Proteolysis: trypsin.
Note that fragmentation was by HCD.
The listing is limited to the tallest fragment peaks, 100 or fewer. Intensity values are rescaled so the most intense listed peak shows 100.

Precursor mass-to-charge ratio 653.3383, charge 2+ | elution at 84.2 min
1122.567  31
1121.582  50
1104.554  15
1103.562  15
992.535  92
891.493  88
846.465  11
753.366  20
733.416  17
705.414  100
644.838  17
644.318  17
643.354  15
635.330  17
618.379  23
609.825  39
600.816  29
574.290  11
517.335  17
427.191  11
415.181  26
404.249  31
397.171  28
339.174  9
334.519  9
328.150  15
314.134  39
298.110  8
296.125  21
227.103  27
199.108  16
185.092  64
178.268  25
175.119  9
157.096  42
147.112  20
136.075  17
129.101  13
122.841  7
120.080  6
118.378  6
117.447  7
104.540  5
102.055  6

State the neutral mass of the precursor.
The neutral mass is 1304.662 Da, from (m/z − 1.00728) × 2.

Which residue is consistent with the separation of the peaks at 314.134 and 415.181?
Observed difference: 101.047. Matching residue: threonine (T). Residue mass: 101.048.

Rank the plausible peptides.
SPETWSTLGSIK (secure, 99%)

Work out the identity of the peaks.
705.414 = y7; 992.535 = y9; 891.493 = y8; 185.092 = b2; 1121.582 = y10; 157.096 = a2; 609.825 = y11(2+); 314.134 = b3; 404.249 = y4; 600.816 = y11-18(2+); 397.171 = b4-18; 227.103 = internal-PE; 415.181 = b4; 618.379 = y6; 296.125 = b3-18; 147.112 = y1; 517.335 = y5; 199.108 = internal-PE-28; 1104.554 = y10-17; 1103.562 = y10-18; 328.150 = internal-PET; 129.101 = y1-18; 102.055 = imm. E